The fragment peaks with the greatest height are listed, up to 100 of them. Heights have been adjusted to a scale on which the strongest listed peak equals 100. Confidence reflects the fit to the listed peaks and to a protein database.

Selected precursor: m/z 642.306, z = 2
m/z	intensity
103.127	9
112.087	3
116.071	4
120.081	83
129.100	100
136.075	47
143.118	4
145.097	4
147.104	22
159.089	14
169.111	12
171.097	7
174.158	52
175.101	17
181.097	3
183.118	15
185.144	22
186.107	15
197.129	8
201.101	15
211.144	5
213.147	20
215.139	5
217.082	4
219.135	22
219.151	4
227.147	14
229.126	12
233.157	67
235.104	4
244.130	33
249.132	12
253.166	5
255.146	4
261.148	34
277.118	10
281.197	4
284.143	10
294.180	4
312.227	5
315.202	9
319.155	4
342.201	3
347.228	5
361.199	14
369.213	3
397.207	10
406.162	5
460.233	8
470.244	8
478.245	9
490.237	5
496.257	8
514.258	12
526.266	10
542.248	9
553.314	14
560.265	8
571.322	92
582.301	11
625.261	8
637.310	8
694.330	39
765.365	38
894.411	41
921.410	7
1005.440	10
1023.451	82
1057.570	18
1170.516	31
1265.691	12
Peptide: IFEEAGFEWR - 0.99
PTMs: none
Chemical formula: C61H82N14O17
Monoisotopic mass: 1282.5982 Da
Intensity explained: 29%
Bond coverage: 8 of 9
Precursor neutral mass: 1282.597 Da
Residues the ladder does not order: W9-R10
Interpreted peaks: 361.199 -> y2, 490.237 -> y3, 637.310 -> y4, 694.330 -> y5, 765.365 -> y6, 894.411 -> y7, 1023.451 -> y8, 1170.516 -> y9, 1005.440 -> y8-H2O, 406.162 -> int FEE, 112.087 -> imm R-NH3, 120.081 -> imm F, 159.089 -> imm W

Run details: Proteins were proteolysed with trypsin.